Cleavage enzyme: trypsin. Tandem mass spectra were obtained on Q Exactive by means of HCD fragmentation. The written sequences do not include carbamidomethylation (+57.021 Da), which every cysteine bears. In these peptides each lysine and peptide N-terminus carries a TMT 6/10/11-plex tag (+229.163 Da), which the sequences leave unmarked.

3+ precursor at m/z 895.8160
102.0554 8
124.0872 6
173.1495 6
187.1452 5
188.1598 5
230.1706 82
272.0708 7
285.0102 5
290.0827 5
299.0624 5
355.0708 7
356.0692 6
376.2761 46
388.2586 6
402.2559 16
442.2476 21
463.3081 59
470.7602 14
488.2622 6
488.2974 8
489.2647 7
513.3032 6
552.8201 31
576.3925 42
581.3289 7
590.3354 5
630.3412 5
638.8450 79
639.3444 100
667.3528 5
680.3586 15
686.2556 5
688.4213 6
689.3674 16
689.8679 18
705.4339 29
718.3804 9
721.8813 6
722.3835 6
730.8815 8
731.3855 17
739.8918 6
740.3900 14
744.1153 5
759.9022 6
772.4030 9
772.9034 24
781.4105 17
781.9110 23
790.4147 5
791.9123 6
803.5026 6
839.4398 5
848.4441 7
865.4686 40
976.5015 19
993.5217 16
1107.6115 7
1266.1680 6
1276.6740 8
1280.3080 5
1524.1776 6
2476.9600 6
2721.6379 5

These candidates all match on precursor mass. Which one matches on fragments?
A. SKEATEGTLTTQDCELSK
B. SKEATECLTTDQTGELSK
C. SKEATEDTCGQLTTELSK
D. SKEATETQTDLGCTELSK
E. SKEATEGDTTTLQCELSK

E (SKEATEGDTTTLQCELSK).

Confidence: 0.99
Peak labels: 376.28 [y1+], 463.31 [y2+], 576.39 [y3+], 705.43 [y4+], 865.47 [y5+], 993.52 [y6+], 803.50 [b3+], 402.26 [b3++], 488.30 [b5++], 552.82 [b6++], 581.33 [b7++], 1276.67 [b8+], 638.85 [b8++], 689.37 [b9++], 739.89 [b10++], 790.41 [b11++], 848.44 [y5-NH3+], 976.50 [y6-NH3+], 488.26 [y6-H2O++], 680.36 [b9-H2O++], 730.88 [b10-H2O++], 781.41 [b11-H2O++], 272.07 [int CE-H2O], 290.08 [int CE], 102.06 [immonium E], 230.17 [intact tag], 639.34 [b8++ iso1], 689.87 [b9++ iso1], 781.91 [b11-H2O++ iso1]